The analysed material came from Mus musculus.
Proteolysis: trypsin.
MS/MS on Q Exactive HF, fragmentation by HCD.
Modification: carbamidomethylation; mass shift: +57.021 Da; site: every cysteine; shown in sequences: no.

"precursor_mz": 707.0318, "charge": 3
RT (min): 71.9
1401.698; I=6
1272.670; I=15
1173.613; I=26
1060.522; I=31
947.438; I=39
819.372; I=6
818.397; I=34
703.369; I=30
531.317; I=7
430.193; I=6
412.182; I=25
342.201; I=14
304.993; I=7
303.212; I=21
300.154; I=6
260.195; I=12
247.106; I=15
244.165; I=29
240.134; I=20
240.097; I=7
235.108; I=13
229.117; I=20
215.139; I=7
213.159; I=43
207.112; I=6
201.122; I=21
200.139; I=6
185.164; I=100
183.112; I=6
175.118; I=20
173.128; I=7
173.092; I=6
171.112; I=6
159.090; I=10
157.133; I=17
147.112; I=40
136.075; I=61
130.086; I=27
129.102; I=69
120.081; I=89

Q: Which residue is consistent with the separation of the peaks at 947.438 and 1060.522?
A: gap=113.084; residue=leucine or isoleucine (L/I); residue mass=113.084

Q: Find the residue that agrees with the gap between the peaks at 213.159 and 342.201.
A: A difference of 129.042 is observed; it matches glutamate (E), residue mass 129.043.

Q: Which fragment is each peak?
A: 147.112 y1, 303.212 y2, 531.317 y4, 703.369 y6, 818.397 y7, 947.438 y8, 1060.522 y9, 1173.613 y10, 1272.670 y11, 213.159 b2, 342.201 b3, 129.102 y1-H2O, 130.086 y1-NH3, 185.164 a2, 201.122 int(VE-CO), 229.117 int(VE), 300.154 int(VEA), 120.081 imm. F

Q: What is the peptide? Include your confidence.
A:
* IVEAFGTEVLLEN(+0.98)GDIDRK (prob. 99%)

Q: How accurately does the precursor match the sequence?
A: The computed m/z is 707.0354; the error is therefore -5.1 ppm.

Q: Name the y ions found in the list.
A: y1, y2, y4, y6, y7, y8, y9, y10 and y11.

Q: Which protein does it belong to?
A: Dephospho-CoA kinase domain-containing protein (Dcakd, Q8BHC4), residues 49 to 67.

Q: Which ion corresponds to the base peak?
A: m/z 185.164 corresponds to a2, i.e. the first 2 residues (IV), charge 1+, minus CO.